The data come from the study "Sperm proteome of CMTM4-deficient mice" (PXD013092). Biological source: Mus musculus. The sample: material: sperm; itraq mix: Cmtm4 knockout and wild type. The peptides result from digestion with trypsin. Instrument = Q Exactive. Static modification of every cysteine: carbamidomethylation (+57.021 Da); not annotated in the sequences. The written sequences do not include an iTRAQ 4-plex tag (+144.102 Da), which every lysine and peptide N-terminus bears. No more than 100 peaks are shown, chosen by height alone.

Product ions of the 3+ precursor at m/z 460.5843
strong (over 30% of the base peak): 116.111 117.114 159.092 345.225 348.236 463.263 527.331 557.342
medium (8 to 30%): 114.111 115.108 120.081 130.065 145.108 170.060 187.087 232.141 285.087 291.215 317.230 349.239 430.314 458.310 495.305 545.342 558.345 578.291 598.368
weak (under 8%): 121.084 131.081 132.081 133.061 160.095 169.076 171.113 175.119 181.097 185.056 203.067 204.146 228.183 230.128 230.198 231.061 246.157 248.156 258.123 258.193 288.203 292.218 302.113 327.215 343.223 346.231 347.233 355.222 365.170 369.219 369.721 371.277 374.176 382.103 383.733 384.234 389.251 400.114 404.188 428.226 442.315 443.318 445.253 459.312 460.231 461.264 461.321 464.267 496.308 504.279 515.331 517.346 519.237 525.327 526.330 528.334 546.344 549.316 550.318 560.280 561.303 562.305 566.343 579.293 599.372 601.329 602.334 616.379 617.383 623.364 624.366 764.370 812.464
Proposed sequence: SIISAWDDGK
Confidence: confident, 99%
Molecular formula: C56[13C]6H98N14[15N]2O19 | Theoretical neutral mass: 1378.7336 Da | Error: -1.8 ppm | Explained intensity: 71% | Backbone bonds with an ion: 9 of 9 | Protein: Cilia- and flagella-associated protein 52 (Cfap52, Q5F201) | Position in protein: 388-397 | Taxon: Mus musculus | Order not fixed by the main ion series: none
Identified fragments: 114.111 tag reporter, 115.108 tag reporter, 116.111 tag reporter, 117.114 tag reporter, 145.108 intact tag, 159.092 Imm-W, 160.095 Imm-W 13C, 203.067 internal DD-CO, 204.146 a1, 230.128 internal AW-CO, 231.061 internal DD, 232.141 b1, 258.123 internal AW, 291.215 y1, 292.218 y1 13C, 302.113 internal WD, 317.230 a2, 327.215 b2-H2O, 345.225 b2, 346.231 b2 13C, 347.233 b2 13C2, 348.236 y2, 349.239 y2 13C, 374.176 y5-NH3²⁺, 430.314 a3, 445.253 y3-H2O, 458.310 b3, 459.312 b3 13C, 463.263 y3, 464.267 y3 13C, 517.346 a4, 527.331 b4-H2O, 528.334 b4-H2O 13C, 545.342 b4, 546.344 b4 13C, 560.280 y4-H2O, 578.291 y4, 579.293 y4 13C, 598.368 b5-H2O, 599.372 b5-H2O 13C, 616.379 b5, 617.383 b5 13C, 764.370 y5